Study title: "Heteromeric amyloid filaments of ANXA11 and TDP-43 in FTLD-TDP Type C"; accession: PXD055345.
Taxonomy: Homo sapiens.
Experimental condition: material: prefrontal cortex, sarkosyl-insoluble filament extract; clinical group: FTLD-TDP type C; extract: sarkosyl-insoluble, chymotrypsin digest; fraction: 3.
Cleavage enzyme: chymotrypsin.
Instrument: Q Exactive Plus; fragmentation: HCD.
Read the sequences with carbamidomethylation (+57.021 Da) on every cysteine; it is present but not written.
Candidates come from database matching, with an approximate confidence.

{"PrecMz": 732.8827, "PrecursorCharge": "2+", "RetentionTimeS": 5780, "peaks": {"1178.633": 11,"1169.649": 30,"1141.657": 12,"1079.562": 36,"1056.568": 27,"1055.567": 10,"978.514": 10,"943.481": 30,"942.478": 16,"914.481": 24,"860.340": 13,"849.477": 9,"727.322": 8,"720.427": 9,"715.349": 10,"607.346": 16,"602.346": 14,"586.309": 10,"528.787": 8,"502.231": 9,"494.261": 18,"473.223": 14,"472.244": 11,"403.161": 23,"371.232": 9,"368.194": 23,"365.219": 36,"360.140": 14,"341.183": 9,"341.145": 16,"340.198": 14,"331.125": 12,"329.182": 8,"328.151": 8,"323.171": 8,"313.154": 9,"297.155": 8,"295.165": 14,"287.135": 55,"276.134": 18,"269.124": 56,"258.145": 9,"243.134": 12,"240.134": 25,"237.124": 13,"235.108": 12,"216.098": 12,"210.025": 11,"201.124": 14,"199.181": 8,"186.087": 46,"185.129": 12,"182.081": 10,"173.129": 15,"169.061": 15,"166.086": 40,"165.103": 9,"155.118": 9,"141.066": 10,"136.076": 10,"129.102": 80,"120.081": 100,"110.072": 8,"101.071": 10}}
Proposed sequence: ANTVTEEILEKAF, probability 0.99
Chemical formula: C65H105N15O23; Monoisotopic mass: 1463.7508 Da; Mass error: +0.0 ppm; Share of listed intensity explained: 53%; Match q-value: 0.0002; From protein: Heterogeneous nuclear ribonucleoprotein Q (SYNCRIP, O60506); Precursor neutral mass: 1463.751 Da; Order not fixed by the main ion series: A1-N2
Fragment assignments: 166.09 y1 +F, 237.12 y2 +A, 365.22 y3 +K, 494.26 y4 +E, 607.35 y5 +L, 720.43 y6 +I, 849.48 y7 +E, 978.51 y8 +E, 1079.56 y9 +T, 1178.63 y10 +V, 186.09 b2 +AN, 287.14 b3 +T, 169.06 b2-NH3, 269.12 b3-H2O, 368.19 b4-H2O, 727.32 b7-H2O, 173.13 int. TV-CO, 201.12 int. TV, 216.10 int. NT, 240.13 int. EK-H2O, 243.13 int. EI, 258.15 int. EK, 329.18 int. EKA, 360.14 int. TEE, 371.23 int. LEK, 473.22 int. TEEI, 120.08 immonium F